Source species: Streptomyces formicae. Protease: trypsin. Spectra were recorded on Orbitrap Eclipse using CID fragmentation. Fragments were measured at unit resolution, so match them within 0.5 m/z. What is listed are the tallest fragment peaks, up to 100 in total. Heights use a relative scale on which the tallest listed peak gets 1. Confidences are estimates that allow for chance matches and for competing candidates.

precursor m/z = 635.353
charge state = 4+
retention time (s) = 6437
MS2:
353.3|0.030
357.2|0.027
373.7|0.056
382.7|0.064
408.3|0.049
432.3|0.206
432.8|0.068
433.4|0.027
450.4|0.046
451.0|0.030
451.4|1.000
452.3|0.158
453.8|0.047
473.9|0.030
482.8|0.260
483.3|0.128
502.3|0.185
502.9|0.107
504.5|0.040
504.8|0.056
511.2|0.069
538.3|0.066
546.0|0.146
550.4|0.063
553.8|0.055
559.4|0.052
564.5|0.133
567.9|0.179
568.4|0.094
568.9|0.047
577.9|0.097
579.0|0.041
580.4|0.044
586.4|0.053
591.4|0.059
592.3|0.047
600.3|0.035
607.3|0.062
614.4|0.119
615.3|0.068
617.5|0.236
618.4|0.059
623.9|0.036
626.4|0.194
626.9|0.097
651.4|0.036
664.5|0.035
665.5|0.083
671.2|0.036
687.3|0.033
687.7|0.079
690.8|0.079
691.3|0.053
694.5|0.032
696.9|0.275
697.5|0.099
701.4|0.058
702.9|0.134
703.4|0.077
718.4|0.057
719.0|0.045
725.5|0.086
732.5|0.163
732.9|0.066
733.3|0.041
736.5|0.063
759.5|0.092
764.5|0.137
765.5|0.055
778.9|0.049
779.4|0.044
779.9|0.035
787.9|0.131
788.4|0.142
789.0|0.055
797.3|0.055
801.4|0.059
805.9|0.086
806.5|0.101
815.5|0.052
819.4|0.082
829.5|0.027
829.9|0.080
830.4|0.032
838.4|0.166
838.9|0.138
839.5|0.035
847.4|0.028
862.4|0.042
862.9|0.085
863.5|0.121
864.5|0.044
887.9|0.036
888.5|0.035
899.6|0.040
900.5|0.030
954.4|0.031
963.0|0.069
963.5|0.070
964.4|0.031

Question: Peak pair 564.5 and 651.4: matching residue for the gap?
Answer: Difference 86.9, in line with serine (S) (residue mass 87.0).

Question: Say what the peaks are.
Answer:
* 451.4 = y1 +K(+304.21)
* 614.4 = y2 +Y
* 701.4 = y3 +S
* 815.5 = y4 +N
* 702.9 = y9++
* 759.5 = y10++ +I
* 787.9 = y11++ +G
* 838.4 = y12++ +T
* 564.5 = b3 +(+304.21)-ATS
* 651.4 = b4 +S
* 764.5 = b5 +L
* 863.5 = b6 +V
* 567.9 = b9++ +TGI
* 696.9 = b11++ +EE
* 732.5 = b12++ +A
* 452.3 = y1 isotope
* 765.5 = b5 isotope
* 864.5 = b6 isotope

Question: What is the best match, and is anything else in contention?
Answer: (+304.21)-ATSSLVTGIEEAFINSYK(+304.21) (prob. 0.99)

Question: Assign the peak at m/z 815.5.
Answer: That peak, m/z 815.5, is y4: the last 4 residues (NSYK), charge 1+.

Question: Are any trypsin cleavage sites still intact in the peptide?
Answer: Missed sites: 0.

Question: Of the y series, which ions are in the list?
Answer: y1, y2, y3, y4, y9, y10, y11 and y12.